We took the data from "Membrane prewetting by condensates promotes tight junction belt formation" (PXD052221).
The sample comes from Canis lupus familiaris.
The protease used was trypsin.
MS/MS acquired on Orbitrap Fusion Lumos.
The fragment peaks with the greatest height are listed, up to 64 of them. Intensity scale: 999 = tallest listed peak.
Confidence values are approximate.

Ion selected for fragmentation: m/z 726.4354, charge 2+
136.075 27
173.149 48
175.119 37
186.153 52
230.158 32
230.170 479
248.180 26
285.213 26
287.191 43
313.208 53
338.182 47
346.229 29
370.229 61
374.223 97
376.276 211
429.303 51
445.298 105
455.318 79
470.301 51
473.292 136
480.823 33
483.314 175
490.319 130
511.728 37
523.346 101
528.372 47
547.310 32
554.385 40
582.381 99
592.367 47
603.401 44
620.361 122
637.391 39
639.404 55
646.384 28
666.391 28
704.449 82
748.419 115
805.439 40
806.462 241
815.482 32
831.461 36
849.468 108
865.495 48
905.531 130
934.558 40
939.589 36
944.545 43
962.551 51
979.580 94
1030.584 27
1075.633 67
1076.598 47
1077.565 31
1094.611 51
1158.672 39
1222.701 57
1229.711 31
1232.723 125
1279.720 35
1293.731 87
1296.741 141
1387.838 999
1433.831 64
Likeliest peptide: (+229.16)-GSVFQTINK(+229.16)
Estimated confidence: 99%
Mods: a TMT 6/10/11-plex tag on the N-terminus and a TMT 6/10/11-plex tag on K9; Formula: C60[13C]8H112N14[15N]2O18; Calculated mass: 1450.8550 Da; Intensity explained: 37%; Residues whose order the peaks leave open: none
Peak identities: 230.170 -> whole tag | 376.276 -> y1 | 473.292 -> b3 | 490.319 -> y2 | 620.361 -> b4 | 748.419 -> b5 | 849.468 -> b6 | 445.298 -> a3 | 374.223 -> b2 | 979.580 -> y6 | 704.449 -> y4 | 962.551 -> b7 | 1076.598 -> b8 | 592.367 -> a4 | 603.401 -> y3 | 287.191 -> b1 | 944.545 -> b7-H2O | 934.558 -> a7 | 831.461 -> b6-H2O | 815.482 -> y5-NH3 | 346.229 -> a2